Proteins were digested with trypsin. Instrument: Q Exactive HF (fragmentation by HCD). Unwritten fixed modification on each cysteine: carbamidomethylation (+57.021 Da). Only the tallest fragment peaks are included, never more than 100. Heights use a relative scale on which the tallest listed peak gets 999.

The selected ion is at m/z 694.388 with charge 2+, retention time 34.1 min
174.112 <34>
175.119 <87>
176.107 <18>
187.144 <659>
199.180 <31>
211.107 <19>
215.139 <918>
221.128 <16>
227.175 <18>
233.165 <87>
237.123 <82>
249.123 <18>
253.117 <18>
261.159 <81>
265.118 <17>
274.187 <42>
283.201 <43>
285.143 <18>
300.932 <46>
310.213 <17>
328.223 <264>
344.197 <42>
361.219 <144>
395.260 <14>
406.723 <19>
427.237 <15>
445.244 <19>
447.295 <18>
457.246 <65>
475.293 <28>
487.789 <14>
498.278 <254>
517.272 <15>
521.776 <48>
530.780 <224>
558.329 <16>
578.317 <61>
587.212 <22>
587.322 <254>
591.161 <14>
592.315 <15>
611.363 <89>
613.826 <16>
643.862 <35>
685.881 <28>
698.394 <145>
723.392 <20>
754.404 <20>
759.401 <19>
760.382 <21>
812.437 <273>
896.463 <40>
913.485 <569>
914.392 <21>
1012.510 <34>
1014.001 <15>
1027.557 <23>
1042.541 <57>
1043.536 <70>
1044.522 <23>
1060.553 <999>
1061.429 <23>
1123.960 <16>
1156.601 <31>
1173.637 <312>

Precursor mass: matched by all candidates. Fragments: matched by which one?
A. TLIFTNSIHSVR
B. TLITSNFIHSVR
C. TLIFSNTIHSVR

A
Count of matched b and y ions: 19 for A, 13 for B and 16 for C.

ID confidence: 0.99
Peaks accounted for: 175.119 = y1, 187.144 = a2, 199.180 = internal LI-CO, 215.139 = b2, 221.128 = internal FT-CO, 227.175 = internal LI, 233.165 = internal IF-CO, 249.123 = internal FT, 261.159 = internal IF, 274.187 = y2, 310.213 = b3-H2O, 328.223 = b3, 361.219 = y3, 406.723 = y7 2+, 447.295 = a4, 457.246 = y8 2+, 475.293 = b4, 498.278 = y4, 521.776 = y9-H2O 2+, 530.780 = y9 2+, 558.329 = b5-H2O, 578.317 = y10-H2O 2+, 587.322 = y10 2+, 611.363 = y5, 643.862 = y11 2+, 685.881 = parent-NH3 2+, 698.394 = y6, 759.401 = b7-H2O, 760.382 = b7-NH3, 812.437 = y7, 896.463 = y8-NH3, 913.485 = y8, 1027.557 = b9, 1042.541 = y9-H2O, 1043.536 = y9-NH3, 1060.553 = y9, 1156.601 = y10-NH3, 1173.637 = y10